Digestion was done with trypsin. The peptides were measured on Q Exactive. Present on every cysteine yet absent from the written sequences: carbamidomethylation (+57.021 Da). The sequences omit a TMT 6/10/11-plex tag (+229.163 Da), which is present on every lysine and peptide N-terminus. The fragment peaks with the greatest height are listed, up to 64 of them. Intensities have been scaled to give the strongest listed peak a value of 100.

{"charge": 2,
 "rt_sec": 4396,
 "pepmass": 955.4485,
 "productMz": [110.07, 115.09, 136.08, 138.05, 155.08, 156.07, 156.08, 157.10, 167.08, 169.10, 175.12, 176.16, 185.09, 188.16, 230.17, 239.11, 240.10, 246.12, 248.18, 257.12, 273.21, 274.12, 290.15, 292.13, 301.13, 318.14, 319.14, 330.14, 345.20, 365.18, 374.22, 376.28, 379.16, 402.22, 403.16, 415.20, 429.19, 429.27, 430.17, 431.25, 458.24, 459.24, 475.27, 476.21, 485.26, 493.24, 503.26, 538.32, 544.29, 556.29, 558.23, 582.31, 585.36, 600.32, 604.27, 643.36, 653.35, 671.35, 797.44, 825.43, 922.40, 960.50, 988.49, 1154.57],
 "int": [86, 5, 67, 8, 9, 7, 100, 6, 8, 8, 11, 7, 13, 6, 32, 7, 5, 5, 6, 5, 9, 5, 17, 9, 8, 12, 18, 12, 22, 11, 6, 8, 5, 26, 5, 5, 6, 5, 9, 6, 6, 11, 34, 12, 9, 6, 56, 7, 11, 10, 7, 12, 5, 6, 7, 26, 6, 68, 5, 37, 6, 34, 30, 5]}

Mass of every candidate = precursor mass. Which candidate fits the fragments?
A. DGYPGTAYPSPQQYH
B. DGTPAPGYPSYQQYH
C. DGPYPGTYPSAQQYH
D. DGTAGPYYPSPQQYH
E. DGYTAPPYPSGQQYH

B = DGTPAPGYPSYQQYH. The matched b and y ions number 4 for A, 10 for B, 4 for C, 5 for D and 4 for E.

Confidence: high
Interpreted peaks:
156.08 → y1
319.14 → y2
922.40 → y7
345.20 → b1
402.22 → b2
503.26 → b3
600.32 → b4
671.35 → b5
825.43 → b7
988.49 → b8
301.13 → y2-H2O
429.19 → y3-H2O
430.17 → y3-NH3
558.23 → y4-NH3
485.26 → b3-H2O
582.31 → b4-H2O
653.35 → b5-H2O
1154.57 → b10-H2O
374.22 → a2
475.27 → a3
643.36 → a5
797.44 → a7
960.50 → a8
155.08 → int. PG
157.10 → int. PS-CO
167.08 → int. PS-H2O
169.10 → int. PA
185.09 → int. PS
257.12 → int. QQ
292.13 → int. YQ
318.14 → int. PGY
379.16 → int. SYQ
415.20 → int. PGYP
476.21 → int. PSYQ
604.27 → int. PSYQQ
110.07 → immonium H
136.08 → immonium Y
230.17 → cleaved tag